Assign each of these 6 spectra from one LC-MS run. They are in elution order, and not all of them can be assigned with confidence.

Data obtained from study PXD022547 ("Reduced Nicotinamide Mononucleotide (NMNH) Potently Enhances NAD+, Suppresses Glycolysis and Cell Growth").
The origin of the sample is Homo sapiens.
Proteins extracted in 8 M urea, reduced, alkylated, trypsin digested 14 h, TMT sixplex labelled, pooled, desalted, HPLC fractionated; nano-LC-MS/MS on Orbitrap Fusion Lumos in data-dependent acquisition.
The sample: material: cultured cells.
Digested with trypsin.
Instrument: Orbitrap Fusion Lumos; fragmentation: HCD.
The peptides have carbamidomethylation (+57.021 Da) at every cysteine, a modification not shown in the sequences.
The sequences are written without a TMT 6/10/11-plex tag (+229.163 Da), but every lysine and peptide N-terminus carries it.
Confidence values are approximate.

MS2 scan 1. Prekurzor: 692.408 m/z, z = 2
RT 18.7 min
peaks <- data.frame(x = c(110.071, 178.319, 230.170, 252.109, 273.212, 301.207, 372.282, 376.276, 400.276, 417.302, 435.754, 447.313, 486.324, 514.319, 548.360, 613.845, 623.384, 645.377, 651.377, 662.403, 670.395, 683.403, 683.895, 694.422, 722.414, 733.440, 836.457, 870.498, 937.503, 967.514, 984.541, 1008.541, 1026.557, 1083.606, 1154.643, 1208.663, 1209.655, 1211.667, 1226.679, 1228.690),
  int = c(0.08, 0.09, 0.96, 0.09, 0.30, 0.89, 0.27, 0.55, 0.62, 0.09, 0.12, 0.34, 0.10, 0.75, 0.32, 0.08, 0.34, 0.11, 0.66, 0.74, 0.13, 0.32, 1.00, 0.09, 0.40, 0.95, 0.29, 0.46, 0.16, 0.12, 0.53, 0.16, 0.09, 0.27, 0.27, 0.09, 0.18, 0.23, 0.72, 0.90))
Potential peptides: no peptide assigned

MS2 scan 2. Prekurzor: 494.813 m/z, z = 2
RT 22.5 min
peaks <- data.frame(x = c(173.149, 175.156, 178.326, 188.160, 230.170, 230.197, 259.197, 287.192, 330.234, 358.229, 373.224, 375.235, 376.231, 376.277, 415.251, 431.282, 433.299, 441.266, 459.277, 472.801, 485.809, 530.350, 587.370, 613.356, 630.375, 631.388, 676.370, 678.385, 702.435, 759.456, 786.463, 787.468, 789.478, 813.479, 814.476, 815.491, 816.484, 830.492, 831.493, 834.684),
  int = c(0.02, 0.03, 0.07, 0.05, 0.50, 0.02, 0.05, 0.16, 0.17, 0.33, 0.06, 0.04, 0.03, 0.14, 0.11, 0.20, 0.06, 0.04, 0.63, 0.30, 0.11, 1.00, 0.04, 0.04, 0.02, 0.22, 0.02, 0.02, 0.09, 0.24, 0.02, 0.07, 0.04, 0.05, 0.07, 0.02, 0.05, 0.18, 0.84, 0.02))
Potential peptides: no reliable match

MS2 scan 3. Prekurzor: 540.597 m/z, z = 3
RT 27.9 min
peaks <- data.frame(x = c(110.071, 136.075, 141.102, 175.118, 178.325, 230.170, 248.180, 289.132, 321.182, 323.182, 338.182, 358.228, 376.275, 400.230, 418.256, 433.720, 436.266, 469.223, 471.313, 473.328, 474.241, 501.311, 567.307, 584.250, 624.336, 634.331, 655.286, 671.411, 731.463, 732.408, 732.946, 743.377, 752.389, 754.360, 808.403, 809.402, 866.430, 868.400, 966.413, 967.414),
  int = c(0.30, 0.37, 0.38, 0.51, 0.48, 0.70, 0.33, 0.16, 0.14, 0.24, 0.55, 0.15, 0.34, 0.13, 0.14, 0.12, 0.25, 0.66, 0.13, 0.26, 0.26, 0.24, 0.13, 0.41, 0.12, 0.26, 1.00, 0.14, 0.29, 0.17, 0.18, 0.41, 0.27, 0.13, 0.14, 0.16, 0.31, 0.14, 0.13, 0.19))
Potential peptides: unassigned

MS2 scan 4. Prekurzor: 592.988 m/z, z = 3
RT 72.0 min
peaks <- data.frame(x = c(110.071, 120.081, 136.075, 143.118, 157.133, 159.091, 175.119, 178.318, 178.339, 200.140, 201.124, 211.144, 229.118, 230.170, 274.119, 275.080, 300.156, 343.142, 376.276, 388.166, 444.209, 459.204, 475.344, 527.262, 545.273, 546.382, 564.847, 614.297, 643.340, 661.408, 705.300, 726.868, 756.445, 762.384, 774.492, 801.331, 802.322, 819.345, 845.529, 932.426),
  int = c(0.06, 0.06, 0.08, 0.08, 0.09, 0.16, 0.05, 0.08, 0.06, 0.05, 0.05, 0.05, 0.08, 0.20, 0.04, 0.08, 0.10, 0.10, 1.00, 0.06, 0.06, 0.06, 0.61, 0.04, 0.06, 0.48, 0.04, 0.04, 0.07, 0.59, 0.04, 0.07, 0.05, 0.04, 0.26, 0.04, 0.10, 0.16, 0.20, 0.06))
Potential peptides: unidentified

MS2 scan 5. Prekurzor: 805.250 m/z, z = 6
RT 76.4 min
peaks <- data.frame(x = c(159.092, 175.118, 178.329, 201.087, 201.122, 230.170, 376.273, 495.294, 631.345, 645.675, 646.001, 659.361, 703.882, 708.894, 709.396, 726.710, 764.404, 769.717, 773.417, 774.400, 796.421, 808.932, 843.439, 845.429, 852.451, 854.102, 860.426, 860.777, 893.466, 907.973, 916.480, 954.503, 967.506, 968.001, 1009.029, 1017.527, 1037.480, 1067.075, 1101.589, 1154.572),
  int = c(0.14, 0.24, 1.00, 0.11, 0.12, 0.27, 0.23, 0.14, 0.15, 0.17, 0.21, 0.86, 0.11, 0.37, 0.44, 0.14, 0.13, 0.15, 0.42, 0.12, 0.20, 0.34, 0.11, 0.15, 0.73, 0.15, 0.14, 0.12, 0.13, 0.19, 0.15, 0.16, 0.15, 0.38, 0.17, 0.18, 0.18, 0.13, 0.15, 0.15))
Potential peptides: none found

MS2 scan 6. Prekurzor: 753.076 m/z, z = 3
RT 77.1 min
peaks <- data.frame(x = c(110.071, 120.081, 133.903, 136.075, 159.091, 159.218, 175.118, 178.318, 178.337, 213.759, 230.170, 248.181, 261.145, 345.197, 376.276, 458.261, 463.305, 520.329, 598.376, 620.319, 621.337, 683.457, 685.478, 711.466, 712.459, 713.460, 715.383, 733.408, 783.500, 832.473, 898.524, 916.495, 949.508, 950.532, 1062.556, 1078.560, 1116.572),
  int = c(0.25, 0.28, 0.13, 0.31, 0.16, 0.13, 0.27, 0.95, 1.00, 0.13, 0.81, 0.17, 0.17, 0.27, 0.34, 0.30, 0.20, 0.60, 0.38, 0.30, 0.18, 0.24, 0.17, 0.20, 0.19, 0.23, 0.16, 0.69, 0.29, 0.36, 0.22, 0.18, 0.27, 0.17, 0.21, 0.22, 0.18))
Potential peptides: not identified